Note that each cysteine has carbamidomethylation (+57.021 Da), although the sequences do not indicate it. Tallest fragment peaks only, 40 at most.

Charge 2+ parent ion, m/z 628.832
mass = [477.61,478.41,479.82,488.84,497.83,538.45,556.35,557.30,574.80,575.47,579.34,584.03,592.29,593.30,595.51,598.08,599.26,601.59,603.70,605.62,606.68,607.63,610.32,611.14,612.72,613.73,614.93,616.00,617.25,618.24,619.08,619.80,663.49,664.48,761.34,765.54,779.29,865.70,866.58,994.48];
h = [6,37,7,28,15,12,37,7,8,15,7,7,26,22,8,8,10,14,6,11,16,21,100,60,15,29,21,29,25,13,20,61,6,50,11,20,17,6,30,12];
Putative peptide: VYQTTGEPLSR(+6.02) (firm)
Mods: a heavy SILAC label on R11
Chemical formula: C48[13C]6H87N15O19
Cleavages seen: 6 of 10
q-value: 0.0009
Taxon: Saccharomyces cerevisiae
Neutral mass: 1255.649 Da
Stretches of unproven order: G6-E7, P8-R11
Assigned peaks: 478.41 y4, 497.83 y9^2, 575.47 b5-H2O, 579.34 y10^2, 619.80 precursor-H2O^2, 664.48 y6, 765.54 y7, 866.58 y8, 994.48 y9

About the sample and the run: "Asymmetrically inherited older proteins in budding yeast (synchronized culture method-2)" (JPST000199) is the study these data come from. This one is from Saccharomyces cerevisiae. The sample: run type: fraction series; material: mother cells; time: one synchronized cell cycle from virgin G1 cells; fraction: 11. Digested with trypsin. Mass spectrometer: LTQ Orbitrap. Fragment masses are of low resolution, good to about 0.5 m/z.